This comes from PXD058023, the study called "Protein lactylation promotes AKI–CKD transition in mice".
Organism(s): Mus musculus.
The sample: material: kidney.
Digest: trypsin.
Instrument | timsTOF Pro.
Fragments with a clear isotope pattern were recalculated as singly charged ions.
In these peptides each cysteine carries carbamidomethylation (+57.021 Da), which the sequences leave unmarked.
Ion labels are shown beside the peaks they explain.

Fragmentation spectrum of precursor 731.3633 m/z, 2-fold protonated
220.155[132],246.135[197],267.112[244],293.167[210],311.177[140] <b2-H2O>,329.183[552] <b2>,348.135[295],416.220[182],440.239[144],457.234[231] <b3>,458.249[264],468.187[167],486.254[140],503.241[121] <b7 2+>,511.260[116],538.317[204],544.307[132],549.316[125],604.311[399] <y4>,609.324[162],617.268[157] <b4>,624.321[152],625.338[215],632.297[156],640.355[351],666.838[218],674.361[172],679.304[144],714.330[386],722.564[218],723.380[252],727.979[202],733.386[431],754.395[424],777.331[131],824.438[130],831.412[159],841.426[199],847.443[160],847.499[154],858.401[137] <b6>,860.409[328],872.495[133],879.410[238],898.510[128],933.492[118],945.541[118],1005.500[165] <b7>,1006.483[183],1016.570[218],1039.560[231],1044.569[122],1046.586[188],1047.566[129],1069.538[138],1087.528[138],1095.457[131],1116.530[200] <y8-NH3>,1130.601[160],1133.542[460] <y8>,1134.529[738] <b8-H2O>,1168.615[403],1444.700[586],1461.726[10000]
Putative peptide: K(lac)QQCLQFFYK
Confidence: uncertain, 40%
Also possible: none of these [uncertain, 60%]
Precursor neutral mass: 1460.712 Da